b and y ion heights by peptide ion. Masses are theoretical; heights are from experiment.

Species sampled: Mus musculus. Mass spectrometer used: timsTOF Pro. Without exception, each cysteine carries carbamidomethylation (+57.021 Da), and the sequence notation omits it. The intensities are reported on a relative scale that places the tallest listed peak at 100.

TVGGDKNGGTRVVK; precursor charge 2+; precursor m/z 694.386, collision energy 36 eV
m/z 345.250, RelativeIntensity 39.8, label y3+
m/z 430.193, RelativeIntensity 11.4, label b5+
m/z 558.288, RelativeIntensity 23.9, label b6+
m/z 659.420, RelativeIntensity 27.4, label y6+
m/z 672.331, RelativeIntensity 17.4, label b7+
m/z 716.441, RelativeIntensity 100.0, label y7+
m/z 729.353, RelativeIntensity 33.3, label b8+
m/z 830.484, RelativeIntensity 23.4, label y8+
m/z 958.579, RelativeIntensity 17.9, label y9+
m/z 1073.606, RelativeIntensity 26.4, label y10+

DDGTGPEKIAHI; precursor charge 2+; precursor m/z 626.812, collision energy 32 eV
m/z 340.198, RelativeIntensity 20.1, label y3+
m/z 389.130, RelativeIntensity 100.0, label b4+
m/z 446.152, RelativeIntensity 67.5, label b5+
m/z 453.282, RelativeIntensity 27.9, label y4+
m/z 581.377, RelativeIntensity 48.0, label y5+
m/z 672.247, RelativeIntensity 17.5, label b7+
m/z 710.420, RelativeIntensity 14.3, label y6+
m/z 807.472, RelativeIntensity 18.8, label y7+
m/z 864.494, RelativeIntensity 34.4, label y8+
m/z 913.426, RelativeIntensity 36.4, label b9+
m/z 965.541, RelativeIntensity 22.7, label y9+
m/z 984.463, RelativeIntensity 69.5, label b10+
m/z 1022.563, RelativeIntensity 33.1, label y10+

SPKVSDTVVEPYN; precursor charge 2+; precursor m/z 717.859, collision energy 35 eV
m/z 296.124, RelativeIntensity 62.4, label y2+
m/z 313.187, RelativeIntensity 82.8, label b3+
m/z 393.177, RelativeIntensity 86.0, label y3+
m/z 412.255, RelativeIntensity 97.9, label b4+
m/z 522.219, RelativeIntensity 100.0, label y4+
m/z 614.314, RelativeIntensity 39.8, label b6+
m/z 715.362, RelativeIntensity 30.1, label b7+
m/z 814.430, RelativeIntensity 45.2, label b8+
m/z 913.499, RelativeIntensity 67.7, label b9+
m/z 1042.542, RelativeIntensity 93.6, label b10+

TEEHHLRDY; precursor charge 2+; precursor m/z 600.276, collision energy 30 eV
m/z 360.140, RelativeIntensity 84.3, label b3+
m/z 453.209, RelativeIntensity 43.4, label y3+
m/z 566.293, RelativeIntensity 60.3, label y4+
m/z 634.258, RelativeIntensity 53.0, label b5+
m/z 703.352, RelativeIntensity 100.0, label y5+
m/z 747.342, RelativeIntensity 47.0, label b6+
m/z 840.411, RelativeIntensity 65.0, label y6+
m/z 969.454, RelativeIntensity 57.8, label y7+

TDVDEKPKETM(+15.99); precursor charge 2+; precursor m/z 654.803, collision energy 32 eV
m/z 431.177, RelativeIntensity 82.2, label b4+
m/z 621.291, RelativeIntensity 37.8, label y5+
m/z 688.315, RelativeIntensity 56.7, label b6+
m/z 749.386, RelativeIntensity 100.0, label y6+
m/z 878.429, RelativeIntensity 44.4, label y7+
m/z 993.456, RelativeIntensity 63.3, label y8+
m/z 1042.505, RelativeIntensity 23.3, label b9+
m/z 1092.524, RelativeIntensity 20.0, label y9+

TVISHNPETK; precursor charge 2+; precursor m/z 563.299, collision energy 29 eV
m/z 401.239, RelativeIntensity 41.1, label b4+
m/z 474.256, RelativeIntensity 43.8, label y4+
m/z 588.299, RelativeIntensity 47.9, label y5+
m/z 652.341, RelativeIntensity 100.0, label b6+
m/z 812.390, RelativeIntensity 78.1, label y7+
m/z 878.437, RelativeIntensity 41.1, label b8+
m/z 925.474, RelativeIntensity 76.7, label y8+

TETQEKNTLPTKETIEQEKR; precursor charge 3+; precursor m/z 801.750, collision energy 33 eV
m/z 303.214, RelativeIntensity 35.6, label y2+
m/z 452.248, RelativeIntensity 24.7, label y7++
m/z 460.204, RelativeIntensity 24.7, label b4+
m/z 523.262, RelativeIntensity 11.9, label b9++
m/z 560.315, RelativeIntensity 19.6, label y4+
m/z 580.817, RelativeIntensity 29.4, label y9++
m/z 589.246, RelativeIntensity 38.7, label b5+
m/z 679.867, RelativeIntensity 64.9, label y11++
m/z 686.359, RelativeIntensity 41.2, label b12++
m/z 689.358, RelativeIntensity 28.3, label y5+
m/z 717.341, RelativeIntensity 23.2, label b6+
m/z 750.881, RelativeIntensity 29.9, label b13++
m/z 786.933, RelativeIntensity 19.1, label y13++
m/z 801.404, RelativeIntensity 4.6, label b14++
m/z 802.442, RelativeIntensity 100.0, label y6+
m/z 831.384, RelativeIntensity 15.5, label b7+
m/z 843.955, RelativeIntensity 27.8, label y14++
m/z 857.947, RelativeIntensity 26.8, label b15++
m/z 903.489, RelativeIntensity 33.5, label y7+
m/z 908.002, RelativeIntensity 26.8, label y15++
m/z 922.468, RelativeIntensity 27.3, label b16++
m/z 932.432, RelativeIntensity 4.6, label b8+
m/z 972.523, RelativeIntensity 28.9, label y16++
m/z 1032.532, RelativeIntensity 28.9, label y8+
m/z 1036.553, RelativeIntensity 36.1, label y17++
m/z 1045.516, RelativeIntensity 13.4, label b9+
m/z 1051.018, RelativeIntensity 24.2, label b18++
m/z 1087.077, RelativeIntensity 18.6, label y18++

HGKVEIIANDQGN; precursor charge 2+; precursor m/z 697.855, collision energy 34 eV
m/z 318.141, RelativeIntensity 52.0, label y3+
m/z 323.183, RelativeIntensity 92.2, label b3+
m/z 422.251, RelativeIntensity 79.2, label b4+
m/z 433.168, RelativeIntensity 63.6, label y4+
m/z 547.211, RelativeIntensity 50.6, label y5+
m/z 551.294, RelativeIntensity 100.0, label b5+
m/z 618.248, RelativeIntensity 74.0, label y6+
m/z 664.378, RelativeIntensity 64.9, label b6+
m/z 731.332, RelativeIntensity 40.3, label y7+
m/z 777.462, RelativeIntensity 74.0, label b7+
m/z 848.499, RelativeIntensity 52.0, label b8+
m/z 962.542, RelativeIntensity 53.2, label b9+
m/z 1077.569, RelativeIntensity 85.7, label b10+

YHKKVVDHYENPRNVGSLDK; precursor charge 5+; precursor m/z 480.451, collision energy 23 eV
m/z 301.130, RelativeIntensity 44.2, label b2+
m/z 375.224, RelativeIntensity 51.3, label y3+
m/z 462.256, RelativeIntensity 71.7, label y4+
m/z 493.275, RelativeIntensity 75.2, label y9++
m/z 504.275, RelativeIntensity 100.0, label b8++
m/z 519.277, RelativeIntensity 36.3, label y5+
m/z 550.296, RelativeIntensity 63.7, label y10++
m/z 557.319, RelativeIntensity 65.5, label b4+
m/z 585.806, RelativeIntensity 59.3, label b9++
m/z 614.818, RelativeIntensity 61.1, label y11++
m/z 696.349, RelativeIntensity 26.5, label y12++
m/z 870.483, RelativeIntensity 45.1, label b7+
m/z 1007.542, RelativeIntensity 48.7, label b8+

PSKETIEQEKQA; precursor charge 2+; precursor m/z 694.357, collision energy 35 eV
m/z 313.187, RelativeIntensity 48.3, label b3+
m/z 346.208, RelativeIntensity 48.3, label y3+
m/z 442.230, RelativeIntensity 93.1, label b4+
m/z 475.251, RelativeIntensity 27.6, label y4+
m/z 543.277, RelativeIntensity 100.0, label b5+
m/z 603.310, RelativeIntensity 71.5, label y5+
m/z 656.361, RelativeIntensity 78.5, label b6+
m/z 732.352, RelativeIntensity 31.9, label y6+
m/z 785.404, RelativeIntensity 7.8, label b7+
m/z 845.436, RelativeIntensity 7.8, label y7+
m/z 913.463, RelativeIntensity 48.3, label b8+
m/z 946.484, RelativeIntensity 55.2, label y8+
m/z 1042.505, RelativeIntensity 31.9, label b9+
m/z 1075.527, RelativeIntensity 47.4, label y9+